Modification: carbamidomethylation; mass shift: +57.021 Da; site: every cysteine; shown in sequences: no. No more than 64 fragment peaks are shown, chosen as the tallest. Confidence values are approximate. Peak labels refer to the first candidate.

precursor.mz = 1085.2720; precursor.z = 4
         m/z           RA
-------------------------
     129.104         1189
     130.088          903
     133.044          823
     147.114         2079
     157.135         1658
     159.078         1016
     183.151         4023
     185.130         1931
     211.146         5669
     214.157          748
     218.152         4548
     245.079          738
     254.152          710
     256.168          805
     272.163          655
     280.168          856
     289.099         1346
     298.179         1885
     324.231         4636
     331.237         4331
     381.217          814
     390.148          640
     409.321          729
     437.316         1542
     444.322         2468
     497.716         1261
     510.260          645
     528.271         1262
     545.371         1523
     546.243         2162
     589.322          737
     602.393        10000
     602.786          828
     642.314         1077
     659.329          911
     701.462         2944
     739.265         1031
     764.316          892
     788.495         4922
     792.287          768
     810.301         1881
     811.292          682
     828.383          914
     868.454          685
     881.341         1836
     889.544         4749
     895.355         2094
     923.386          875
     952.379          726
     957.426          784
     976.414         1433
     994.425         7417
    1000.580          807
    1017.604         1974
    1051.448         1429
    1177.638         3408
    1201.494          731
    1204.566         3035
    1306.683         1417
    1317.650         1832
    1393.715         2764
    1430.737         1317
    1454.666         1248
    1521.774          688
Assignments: none made
Peptide call: unidentified

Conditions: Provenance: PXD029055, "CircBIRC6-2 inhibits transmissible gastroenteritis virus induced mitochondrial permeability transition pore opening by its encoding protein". Organism: Sus scrofa domesticus. Porcine IPEC-J2 cells overexpressing Flag-tagged BIRC6-236aa were infected with the virus. Lysates were immunoprecipitated with anti-Flag or control IgG in two replicates to identify interacting proteins, and one run analysed BIRC6-236aa peptides. The sample: strain: IPEC-J2; material: cells; genotype: overexpression of Flag-BIRC6-236aa; treatment: TGEV infection; dose: 1 MOI; time: 12 h after infection. The proteins were cleaved with trypsin. Measured on Orbitrap Fusion Lumos (HCD).